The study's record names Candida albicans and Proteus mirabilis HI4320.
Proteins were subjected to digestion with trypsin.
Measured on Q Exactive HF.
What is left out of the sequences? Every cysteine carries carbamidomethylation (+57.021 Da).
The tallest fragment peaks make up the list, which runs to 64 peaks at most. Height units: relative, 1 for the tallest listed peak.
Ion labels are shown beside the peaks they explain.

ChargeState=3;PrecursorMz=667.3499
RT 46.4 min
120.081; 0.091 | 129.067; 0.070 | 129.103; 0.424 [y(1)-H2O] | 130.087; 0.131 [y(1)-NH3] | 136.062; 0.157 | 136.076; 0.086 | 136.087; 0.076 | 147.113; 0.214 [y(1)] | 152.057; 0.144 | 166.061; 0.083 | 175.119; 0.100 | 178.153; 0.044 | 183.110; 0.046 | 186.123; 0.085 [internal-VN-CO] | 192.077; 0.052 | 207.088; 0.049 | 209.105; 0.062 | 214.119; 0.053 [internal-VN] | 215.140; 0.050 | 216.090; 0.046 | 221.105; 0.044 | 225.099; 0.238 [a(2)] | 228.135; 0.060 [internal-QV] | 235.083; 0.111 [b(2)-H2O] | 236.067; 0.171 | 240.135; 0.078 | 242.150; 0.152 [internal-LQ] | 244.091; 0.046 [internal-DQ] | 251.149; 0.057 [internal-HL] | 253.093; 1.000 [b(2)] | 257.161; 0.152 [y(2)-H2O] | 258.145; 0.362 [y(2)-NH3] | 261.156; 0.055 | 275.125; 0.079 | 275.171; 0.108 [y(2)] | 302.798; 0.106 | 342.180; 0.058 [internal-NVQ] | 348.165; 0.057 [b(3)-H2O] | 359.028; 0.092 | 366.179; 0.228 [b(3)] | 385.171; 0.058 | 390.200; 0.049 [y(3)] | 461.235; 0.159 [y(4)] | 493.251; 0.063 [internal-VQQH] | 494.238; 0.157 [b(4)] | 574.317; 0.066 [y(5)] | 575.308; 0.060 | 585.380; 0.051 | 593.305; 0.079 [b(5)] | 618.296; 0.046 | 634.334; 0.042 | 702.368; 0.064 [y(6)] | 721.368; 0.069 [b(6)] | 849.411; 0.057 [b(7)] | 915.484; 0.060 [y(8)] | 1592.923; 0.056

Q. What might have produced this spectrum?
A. DHLQVQQHVNVQLADQK
How sure: 0.99

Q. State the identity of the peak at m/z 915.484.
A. m/z 915.484 represents y(8), namely the last 8 residues (NVQLADQK), charge 1+.

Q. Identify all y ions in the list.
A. y1, y2, y3, y4, y5, y6 and y8.

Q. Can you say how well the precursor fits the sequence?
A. Referenced to the computed m/z of 667.3485, the error is +2.2 ppm.